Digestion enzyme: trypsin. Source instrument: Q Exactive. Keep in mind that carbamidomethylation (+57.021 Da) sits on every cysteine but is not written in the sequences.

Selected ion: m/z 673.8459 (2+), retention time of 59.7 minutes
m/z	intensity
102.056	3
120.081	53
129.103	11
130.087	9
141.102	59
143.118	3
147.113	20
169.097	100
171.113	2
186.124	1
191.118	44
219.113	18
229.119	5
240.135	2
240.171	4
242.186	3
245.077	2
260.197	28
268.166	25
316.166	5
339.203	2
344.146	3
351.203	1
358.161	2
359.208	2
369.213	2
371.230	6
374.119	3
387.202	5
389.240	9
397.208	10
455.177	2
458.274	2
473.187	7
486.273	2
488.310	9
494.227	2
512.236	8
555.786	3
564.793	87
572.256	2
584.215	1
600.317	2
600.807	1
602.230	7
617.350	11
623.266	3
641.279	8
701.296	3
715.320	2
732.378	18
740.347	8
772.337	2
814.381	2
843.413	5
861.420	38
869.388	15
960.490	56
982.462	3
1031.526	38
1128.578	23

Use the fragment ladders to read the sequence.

Neutral precursor mass: 1345.677 Da, from m/z 673.8459 at charge 2+.

The y ladder begins at 19.018 (water plus a proton) and is read from the C-terminus:
y1 147.113: +128.095 = K
y2 260.197: +113.084 = L/I
y3 389.240: +129.043 = E
y4 488.310: +99.070 = V
y5 617.350: +129.040 = E
y6 732.378: +115.028 = D
y7 861.420: +129.042 = E
y8 960.490: +99.070 = V
y9 1031.526: +71.036 = A
y10 1128.578: +97.052 = P
Step from the final y ion to the whole peptide (MH+): 218.11 = a gap that may be A + F (this step gives no order)

Reading from the N-terminal end, the b series starts at a proton (1.007):
b2 219.113: +218.106 = a gap that may be A + F (this step gives no order)
b3 316.166: +97.053 = P
b4 387.202: +71.036 = A
b5 486.273: +99.071 = V

The steps fix [218.106 Da]PAVEDEVELK, where a mass stands for residues that they leave open. L = Leu or Ile.

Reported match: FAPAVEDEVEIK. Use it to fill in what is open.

218.106 = FA (calculated 218.106)
The peptide's calculated mass is 1345.677 Da.

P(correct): 0.99
Assigned peaks:
147.113 → y1
260.197 → y2
389.240 → y3
488.310 → y4
617.350 → y5
732.378 → y6
861.420 → y7
960.490 → y8
1031.526 → y9
1128.578 → y10
564.793 → y10 2+
600.317 → y11 2+
219.113 → b2
316.166 → b3
387.202 → b4
486.273 → b5
129.103 → y1-H2O
130.087 → y1-NH3
242.186 → y2-H2O
371.230 → y3-H2O
843.413 → y7-H2O
555.786 → y10-H2O 2+
191.118 → a2
359.208 → a4
458.274 → a5
141.102 → int. AP-CO
143.118 → int. AV-CO
169.097 → int. AP
171.113 → int. AV
229.119 → int. VE
240.135 → int. APA
245.077 → int. ED
268.166 → int. PAV
339.203 → int. APAV
344.146 → int. VED
358.161 → int. EVE
374.119 → int. EDE
397.208 → int. PAVE
473.187 → int. VEDE
512.236 → int. PAVED
641.279 → int. PAVEDE
102.056 → immonium E
120.081 → immonium F